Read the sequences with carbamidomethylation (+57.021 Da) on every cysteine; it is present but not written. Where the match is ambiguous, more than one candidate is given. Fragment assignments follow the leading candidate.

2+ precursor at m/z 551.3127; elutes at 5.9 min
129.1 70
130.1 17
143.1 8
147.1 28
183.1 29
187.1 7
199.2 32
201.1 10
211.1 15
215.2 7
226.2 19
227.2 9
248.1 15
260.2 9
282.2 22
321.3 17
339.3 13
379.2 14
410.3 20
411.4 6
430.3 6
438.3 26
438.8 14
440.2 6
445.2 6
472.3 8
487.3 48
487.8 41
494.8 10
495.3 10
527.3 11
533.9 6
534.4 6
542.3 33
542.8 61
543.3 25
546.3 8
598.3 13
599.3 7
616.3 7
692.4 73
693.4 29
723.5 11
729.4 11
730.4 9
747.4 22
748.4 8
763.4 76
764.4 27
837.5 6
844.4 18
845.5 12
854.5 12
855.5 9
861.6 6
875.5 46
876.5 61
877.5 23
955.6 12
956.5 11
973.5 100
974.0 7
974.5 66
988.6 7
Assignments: 147.1 = y1 +K, 260.2 = y2 +I, 747.4 = y6, 875.5 = y7 +K, 438.3 = y7^2+, 988.6 = y8 +I, 494.8 = y8^2+, 955.6 = b8, 129.1 = y1-H2O, 729.4 = y6-H2O, 199.2 = a2, 542.3 = precursor-H2O^2+, 748.4 = y6 isotope
ID: IIKDENEIK
Estimated confidence: 0.99
Competing matches: none in contention
Formula: C48H84N12O17
Calculated mass: 1100.6077 Da
Mass error: +2.8 ppm
Share of listed intensity explained: 23%
Bonds covered: 5 of 8
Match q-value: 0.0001
Protein: Peptidase M24 (Nmar_1724, A9A2U3)
Observed mass: 1100.611 Da

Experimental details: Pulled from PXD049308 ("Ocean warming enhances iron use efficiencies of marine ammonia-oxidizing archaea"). This one is from Nitrosopumilus maritimus SCM1. Protein digestion was performed with trypsin. Instrument: Orbitrap Fusion. Fragment tolerance: 0.5 m/z.